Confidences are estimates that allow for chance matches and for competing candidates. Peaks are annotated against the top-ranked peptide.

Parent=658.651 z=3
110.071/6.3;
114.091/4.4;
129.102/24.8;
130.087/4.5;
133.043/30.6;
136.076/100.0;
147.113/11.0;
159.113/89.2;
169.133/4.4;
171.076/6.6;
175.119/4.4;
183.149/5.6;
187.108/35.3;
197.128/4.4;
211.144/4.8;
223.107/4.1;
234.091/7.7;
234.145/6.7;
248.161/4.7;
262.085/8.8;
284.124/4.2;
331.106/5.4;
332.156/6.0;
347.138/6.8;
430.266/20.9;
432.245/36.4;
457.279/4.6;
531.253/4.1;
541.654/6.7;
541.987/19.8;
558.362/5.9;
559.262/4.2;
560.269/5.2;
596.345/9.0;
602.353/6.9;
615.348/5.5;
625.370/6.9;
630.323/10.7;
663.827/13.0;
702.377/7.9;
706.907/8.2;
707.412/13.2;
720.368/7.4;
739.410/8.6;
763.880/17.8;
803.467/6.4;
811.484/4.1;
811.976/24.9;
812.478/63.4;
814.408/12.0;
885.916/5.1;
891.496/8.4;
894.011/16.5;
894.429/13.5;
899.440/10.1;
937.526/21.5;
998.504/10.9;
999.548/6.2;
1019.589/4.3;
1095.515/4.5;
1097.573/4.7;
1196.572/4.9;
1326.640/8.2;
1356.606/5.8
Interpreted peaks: 147.113 (y1 +K), 248.161 (y2 +T), 432.245 (y4 +PS), 602.353 (y6 +GI), 739.410 (y7 +H), 899.440 (y8 +C(+57.02)), 998.504 (y9 +V), 1097.573 (y10 +V), 1326.640 (y12 +ND), 663.827 (y12++), 720.368 (y13++ +I), 763.880 (y14++ +S), 814.408 (y15++ +T), 894.429 (y16++ +C(+57.02)), 187.108 (b2 +SV), 347.138 (b3 +C(+57.02)), 129.102 (y1-H2O), 130.087 (y1-NH3), 885.916 (y16-NH3++), 159.113 (a2), 110.071 (immonium H), 133.043 (immonium C(cam))
Possible identities:
  SVC(+57.02)TSINDVVC(+57.02)HGIPSTK | 99%
Theoretical neutral mass: 1972.9346 Da
Bond coverage: 13 of 17
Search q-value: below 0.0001
Observed mass: 1972.931 Da

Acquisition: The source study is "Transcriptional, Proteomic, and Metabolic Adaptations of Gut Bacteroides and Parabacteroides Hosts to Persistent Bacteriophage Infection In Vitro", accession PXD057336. The digestion used trypsin. Instrument = Orbitrap Exploris 480; fragmentation = HCD.